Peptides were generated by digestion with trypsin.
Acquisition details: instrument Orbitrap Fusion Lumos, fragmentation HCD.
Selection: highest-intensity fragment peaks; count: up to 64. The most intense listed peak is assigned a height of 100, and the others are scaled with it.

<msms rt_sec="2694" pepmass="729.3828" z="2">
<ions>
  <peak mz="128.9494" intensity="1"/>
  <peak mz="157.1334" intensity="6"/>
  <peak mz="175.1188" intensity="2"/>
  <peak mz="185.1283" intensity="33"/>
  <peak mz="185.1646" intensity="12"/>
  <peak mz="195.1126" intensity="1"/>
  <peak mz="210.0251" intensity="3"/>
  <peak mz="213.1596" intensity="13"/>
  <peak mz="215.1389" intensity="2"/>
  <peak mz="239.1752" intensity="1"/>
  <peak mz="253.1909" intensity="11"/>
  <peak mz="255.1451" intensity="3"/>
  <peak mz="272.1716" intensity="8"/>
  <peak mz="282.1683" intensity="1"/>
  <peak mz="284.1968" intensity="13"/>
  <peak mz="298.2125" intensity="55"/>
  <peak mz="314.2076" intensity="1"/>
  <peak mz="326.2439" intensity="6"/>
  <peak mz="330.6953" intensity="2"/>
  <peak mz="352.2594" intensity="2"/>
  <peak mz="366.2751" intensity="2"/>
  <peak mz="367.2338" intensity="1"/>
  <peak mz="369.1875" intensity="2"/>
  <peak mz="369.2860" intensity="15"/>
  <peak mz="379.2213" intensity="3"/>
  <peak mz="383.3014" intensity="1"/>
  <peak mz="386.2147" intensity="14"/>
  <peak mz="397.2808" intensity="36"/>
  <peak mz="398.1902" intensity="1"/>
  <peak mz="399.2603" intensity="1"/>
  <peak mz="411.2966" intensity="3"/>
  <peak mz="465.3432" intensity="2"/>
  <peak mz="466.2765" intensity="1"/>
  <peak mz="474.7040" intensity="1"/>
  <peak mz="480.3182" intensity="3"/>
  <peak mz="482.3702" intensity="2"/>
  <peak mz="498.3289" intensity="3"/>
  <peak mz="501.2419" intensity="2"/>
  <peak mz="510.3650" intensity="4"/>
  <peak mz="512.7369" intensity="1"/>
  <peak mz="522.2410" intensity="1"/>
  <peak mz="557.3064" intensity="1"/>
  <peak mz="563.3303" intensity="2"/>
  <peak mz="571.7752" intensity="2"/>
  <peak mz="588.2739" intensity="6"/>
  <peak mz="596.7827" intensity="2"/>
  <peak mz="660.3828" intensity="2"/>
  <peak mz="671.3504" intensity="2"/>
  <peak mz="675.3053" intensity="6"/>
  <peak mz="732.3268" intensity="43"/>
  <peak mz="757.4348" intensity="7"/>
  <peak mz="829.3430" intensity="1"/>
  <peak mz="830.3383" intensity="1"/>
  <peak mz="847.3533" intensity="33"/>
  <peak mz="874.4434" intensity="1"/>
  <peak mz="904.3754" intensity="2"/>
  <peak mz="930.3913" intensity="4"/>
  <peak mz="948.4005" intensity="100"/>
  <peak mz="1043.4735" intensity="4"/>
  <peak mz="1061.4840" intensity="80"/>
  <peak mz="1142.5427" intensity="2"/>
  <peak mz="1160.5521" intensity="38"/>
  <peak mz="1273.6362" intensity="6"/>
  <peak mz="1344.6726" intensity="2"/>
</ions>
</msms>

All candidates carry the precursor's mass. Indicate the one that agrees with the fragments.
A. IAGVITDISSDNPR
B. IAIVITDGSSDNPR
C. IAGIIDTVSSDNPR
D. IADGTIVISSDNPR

B fits best. Matching the b and y ions to the spectrum gives 9 for A, 18 for B, 9 for C and 9 for D.

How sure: firm, 99%
Assigned peaks: 175.1188 [y_1+], 272.1716 [y_2+], 386.2147 [y_3+], 501.2419 [y_4+], 588.2739 [y_5+], 675.3053 [y_6+], 732.3268 [y_7+], 847.3533 [y_8+], 948.4005 [y_9+], 474.7040 [y_9++], 1061.4840 [y_10+], 1160.5521 [y_11+], 1273.6362 [y_12+], 1344.6726 [y_13+], 185.1283 [b_2+], 298.2125 [b_3+], 397.2808 [b_4+], 510.3650 [b_5+], 255.1451 [y_2-NH3+], 369.1875 [y_3-NH3+], 829.3430 [y_8-H2O+], 930.3913 [y_9-H2O+], 1043.4735 [y_10-H2O+], 522.2410 [y_10-H2O++], 1142.5427 [y_11-H2O+], 571.7752 [y_11-H2O++], 157.1334 [a_2+], 369.2860 [a_4+], 482.3702 [a_5+], 185.1646 [int. IV-CO], 213.1596 [int. IV], 215.1389 [int. IT], 284.1968 [int. AIV], 314.2076 [int. VIT], 326.2439 [int. IVI]